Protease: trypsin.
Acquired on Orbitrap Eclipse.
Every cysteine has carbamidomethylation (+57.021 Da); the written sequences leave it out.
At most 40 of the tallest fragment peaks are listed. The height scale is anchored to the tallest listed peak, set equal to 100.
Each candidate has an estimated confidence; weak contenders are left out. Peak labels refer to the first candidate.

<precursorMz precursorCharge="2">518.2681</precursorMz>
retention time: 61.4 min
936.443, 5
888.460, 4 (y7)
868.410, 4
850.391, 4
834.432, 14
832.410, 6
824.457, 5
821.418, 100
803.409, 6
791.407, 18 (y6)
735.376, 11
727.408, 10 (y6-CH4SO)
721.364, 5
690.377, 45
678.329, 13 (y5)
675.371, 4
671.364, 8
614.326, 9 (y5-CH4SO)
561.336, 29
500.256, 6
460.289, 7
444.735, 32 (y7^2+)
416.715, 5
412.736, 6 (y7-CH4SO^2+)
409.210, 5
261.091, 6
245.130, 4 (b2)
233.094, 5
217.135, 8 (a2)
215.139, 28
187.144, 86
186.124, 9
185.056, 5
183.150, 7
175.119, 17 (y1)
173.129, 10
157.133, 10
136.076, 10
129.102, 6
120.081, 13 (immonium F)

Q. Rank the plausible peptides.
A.
* FPLEM[+15.9949]VQR | 99%

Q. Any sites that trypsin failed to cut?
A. None.

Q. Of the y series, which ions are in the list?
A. y1, y5, y6 and y7.